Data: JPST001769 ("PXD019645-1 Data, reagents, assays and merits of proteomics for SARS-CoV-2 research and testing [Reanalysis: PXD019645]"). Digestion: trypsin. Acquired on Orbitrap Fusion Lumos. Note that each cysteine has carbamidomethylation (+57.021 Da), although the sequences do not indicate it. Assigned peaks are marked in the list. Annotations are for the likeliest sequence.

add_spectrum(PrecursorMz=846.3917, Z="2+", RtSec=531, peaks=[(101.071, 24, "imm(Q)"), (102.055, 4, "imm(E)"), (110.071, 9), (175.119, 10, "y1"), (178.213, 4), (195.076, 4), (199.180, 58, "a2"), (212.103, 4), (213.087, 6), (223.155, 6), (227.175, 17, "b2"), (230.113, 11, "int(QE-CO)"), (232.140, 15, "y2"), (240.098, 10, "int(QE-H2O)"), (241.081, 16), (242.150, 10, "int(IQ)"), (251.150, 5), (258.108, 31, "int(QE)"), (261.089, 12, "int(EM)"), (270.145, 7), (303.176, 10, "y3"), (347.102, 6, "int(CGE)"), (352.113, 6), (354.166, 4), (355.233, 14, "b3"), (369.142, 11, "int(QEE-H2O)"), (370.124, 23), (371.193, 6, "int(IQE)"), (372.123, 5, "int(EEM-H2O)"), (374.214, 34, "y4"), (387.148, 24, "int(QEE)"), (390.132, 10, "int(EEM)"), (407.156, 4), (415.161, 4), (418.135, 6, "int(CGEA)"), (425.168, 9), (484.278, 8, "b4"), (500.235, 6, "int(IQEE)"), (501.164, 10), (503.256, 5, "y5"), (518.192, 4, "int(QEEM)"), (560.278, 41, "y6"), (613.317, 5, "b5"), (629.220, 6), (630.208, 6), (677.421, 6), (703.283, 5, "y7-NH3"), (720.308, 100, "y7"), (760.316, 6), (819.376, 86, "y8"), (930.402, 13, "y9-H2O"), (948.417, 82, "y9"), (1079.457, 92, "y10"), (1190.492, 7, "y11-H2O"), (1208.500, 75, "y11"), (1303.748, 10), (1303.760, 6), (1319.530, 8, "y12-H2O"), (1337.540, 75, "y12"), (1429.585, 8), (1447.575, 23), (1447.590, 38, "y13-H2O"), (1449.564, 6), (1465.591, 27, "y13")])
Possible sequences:
1) LIQEEMEVCGEAAGR | confident, 99%
Modified residues: only the fixed ones | Monoisotopic mass: 1690.7655 Da | Mass error: +2.0 ppm | Backbone bonds with an ion: 13 of 14 | Neutral mass: 1690.769 Da | Order not shown by the fragments: none